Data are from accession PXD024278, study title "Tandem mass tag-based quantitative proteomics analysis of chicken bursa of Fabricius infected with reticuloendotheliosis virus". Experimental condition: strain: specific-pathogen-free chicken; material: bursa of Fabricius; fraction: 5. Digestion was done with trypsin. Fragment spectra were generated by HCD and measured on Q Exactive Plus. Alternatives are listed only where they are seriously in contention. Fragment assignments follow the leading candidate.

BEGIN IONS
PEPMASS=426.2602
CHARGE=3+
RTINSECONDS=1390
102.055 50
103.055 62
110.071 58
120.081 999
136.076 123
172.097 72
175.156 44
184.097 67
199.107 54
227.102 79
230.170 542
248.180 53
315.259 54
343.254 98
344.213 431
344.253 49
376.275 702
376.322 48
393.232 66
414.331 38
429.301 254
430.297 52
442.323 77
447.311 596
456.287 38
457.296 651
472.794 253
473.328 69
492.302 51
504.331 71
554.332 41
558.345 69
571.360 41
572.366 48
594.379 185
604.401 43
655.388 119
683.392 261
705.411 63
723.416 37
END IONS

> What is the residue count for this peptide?
7 residues.

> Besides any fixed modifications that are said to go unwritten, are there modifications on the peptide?
Yes (a TMT 6/10/11-plex tag on the N-terminus and a TMT 6/10/11-plex tag on K7).

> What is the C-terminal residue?
Lysine, K.

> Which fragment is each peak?
376.275 y1 +K(tmt); 447.311 y2 +A; 594.379 y3 +F; 723.416 y4 +E; 344.213 b1 +(tmt)-N; 457.296 b2 +L; 683.392 b4 +PE; 705.411 y4-H2O; 429.301 a2; 199.107 int(PE-CO); 227.102 int(PE); 102.055 immonium E; 120.081 immonium F; 230.170 whole tag

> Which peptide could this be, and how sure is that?
* (tmt)-NLPEFAK(tmt) (secure, 99%)